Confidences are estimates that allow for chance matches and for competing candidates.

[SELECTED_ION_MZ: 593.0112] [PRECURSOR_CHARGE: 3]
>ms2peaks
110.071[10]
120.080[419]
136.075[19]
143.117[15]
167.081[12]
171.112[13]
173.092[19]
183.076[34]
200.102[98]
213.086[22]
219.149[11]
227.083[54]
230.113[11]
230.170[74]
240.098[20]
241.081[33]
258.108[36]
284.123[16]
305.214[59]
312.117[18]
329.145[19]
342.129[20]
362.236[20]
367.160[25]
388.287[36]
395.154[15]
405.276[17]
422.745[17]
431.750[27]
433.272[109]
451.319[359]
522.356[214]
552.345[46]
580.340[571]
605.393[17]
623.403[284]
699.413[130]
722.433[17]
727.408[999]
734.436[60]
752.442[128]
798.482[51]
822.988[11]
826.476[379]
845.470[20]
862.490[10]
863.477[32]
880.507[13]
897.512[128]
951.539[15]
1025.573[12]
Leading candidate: [+304.2071]-GAFFVAQETAK[+304.2071]
Conf.: almost certain
Also possible: -
Mods: a TMTpro tag on the N-terminus and a TMTpro tag on K11
Molecular formula: C70[13C]14H131N15[15N]4O22
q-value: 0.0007
Neutral mass: 1776.012 Da
Residues whose order the peaks leave open: none
Identified fragments: 451.319 -> y1, 522.356 -> y2, 623.403 -> y3, 752.442 -> y4, 880.507 -> y5, 951.539 -> y6, 362.236 -> b1, 433.272 -> b2, 580.340 -> b3, 727.408 -> b4, 826.476 -> b5, 897.512 -> b6, 1025.573 -> b7, 605.393 -> y3-H2O, 734.436 -> y4-H2O, 862.490 -> y5-H2O, 863.477 -> y5-NH3, 431.750 -> y5-H2O 2+, 405.276 -> a2, 552.345 -> a3, 699.413 -> a4, 798.482 -> a5, 143.117 -> internal VA-CO, 171.112 -> internal VA, 173.092 -> internal TA, 200.102 -> internal AQ, 230.113 -> internal QE-CO, 240.098 -> internal QE-H2O, 258.108 -> internal QE, 329.145 -> internal AQE, 120.080 -> immonium F, 305.214 -> tag ion

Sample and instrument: Proteolytic enzyme: trypsin. MS used: Orbitrap Exploris 480. These are deconvoluted peaks, so an ion of higher charge, the precursor included, can appear at its 1+ m/z.